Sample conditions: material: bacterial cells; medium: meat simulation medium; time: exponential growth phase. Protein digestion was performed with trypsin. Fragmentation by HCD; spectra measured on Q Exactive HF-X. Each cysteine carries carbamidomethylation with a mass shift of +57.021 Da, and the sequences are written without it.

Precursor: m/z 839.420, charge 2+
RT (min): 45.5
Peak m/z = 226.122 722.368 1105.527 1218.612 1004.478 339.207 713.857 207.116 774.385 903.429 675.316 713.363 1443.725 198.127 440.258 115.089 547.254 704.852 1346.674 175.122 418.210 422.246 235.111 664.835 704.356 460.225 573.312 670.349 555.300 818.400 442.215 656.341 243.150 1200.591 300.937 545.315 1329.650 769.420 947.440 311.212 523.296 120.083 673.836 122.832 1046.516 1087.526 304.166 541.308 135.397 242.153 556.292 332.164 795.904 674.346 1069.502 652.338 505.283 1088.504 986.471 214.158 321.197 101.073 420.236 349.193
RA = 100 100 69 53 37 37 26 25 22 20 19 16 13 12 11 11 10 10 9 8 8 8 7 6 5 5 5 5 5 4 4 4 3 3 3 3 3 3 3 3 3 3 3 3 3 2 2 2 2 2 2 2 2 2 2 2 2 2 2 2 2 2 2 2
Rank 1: SFPQLTTEVQENER, 0.99
PTMs: none
Molecular formula: C71H112N20O27
Matched intensity: 89%
Bonds covered: 13 of 13
Protein: Peptidyl-prolyl cis-trans isomerase (BTBSAS_220004, A0A1D2LSK3)
Residues: 2-15
Species: Brochothrix thermosphacta
Order not fixed by the main ion series: none
Annotation: 101.073 -> Q immonium | 120.083 -> F immonium | 175.122 -> y1 | 198.127 -> int PQ-CO | 207.116 -> a2 | 214.158 -> int QL-CO | 226.122 -> int PQ | 235.111 -> b2 | 242.153 -> int QL | 304.166 -> y2 | 332.164 -> b3 | 339.207 -> int PQL | 418.210 -> y3 | 440.258 -> int PQLT | 442.215 -> b4-H2O | 460.225 -> b4 | 541.308 -> int PQLTT | 545.315 -> a5 | 547.254 -> y4 | 555.300 -> b5-H2O | 573.312 -> b5 | 664.835 -> y11-H2O++ | 670.349 -> int PQLTTE | 673.836 -> y11++ | 675.316 -> y5 | 713.363 -> y12-H2O++ | 713.857 -> y12-NH3++ | 722.368 -> y12++ | 774.385 -> y6 | 795.904 -> y13++ | 903.429 -> y7 | 986.471 -> y8-H2O | 1004.478 -> y8 | 1087.526 -> y9-H2O | 1088.504 -> y9-NH3 | 1105.527 -> y9 | 1218.612 -> y10 | 1329.650 -> y11-NH3 | 1346.674 -> y11 | 1443.725 -> y12